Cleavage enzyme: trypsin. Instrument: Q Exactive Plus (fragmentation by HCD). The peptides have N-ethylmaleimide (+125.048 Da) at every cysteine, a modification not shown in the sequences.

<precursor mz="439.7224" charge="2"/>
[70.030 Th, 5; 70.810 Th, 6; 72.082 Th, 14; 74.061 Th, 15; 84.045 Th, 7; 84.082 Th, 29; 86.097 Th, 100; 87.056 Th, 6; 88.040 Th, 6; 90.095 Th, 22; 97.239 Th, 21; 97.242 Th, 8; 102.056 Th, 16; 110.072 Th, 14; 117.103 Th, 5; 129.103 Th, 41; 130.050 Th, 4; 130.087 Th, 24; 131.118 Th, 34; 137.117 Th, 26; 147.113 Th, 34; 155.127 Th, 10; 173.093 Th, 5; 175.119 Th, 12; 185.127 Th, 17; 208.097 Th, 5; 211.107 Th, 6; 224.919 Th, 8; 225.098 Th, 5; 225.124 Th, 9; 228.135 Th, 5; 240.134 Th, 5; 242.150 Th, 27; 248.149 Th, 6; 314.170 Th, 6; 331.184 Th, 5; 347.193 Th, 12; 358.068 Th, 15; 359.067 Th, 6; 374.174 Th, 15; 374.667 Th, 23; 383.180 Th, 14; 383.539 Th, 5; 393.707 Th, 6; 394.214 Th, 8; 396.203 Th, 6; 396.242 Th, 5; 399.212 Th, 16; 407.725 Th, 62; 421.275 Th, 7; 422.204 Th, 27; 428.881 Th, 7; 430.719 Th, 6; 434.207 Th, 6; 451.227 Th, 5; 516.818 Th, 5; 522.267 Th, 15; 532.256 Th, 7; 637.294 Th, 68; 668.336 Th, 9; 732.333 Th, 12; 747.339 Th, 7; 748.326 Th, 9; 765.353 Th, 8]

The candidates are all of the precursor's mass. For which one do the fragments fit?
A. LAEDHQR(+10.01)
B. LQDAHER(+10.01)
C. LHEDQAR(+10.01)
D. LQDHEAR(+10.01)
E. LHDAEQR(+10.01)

Candidate B, LQDAHER(+10.01). Per candidate, the matched b and y ions number 4 for A, 8 for B, 3 for C, 6 for D and 3 for E.

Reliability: secure
Annotation: 84.045 imm E-H2O; 86.097 imm L/I; 88.040 imm D; 102.056 imm E; 110.072 imm H; 185.127 y1; 225.124 b2-NH3; 242.150 b2; 314.170 y2; 374.174 y6-H2O^2; 374.667 y6-NH3^2; 383.180 y6^2; 430.719 precursor-H2O^2; 434.207 y3-NH3; 451.227 y3; 522.267 y4; 637.294 y5; 747.339 y6-H2O; 748.326 y6-NH3; 765.353 y6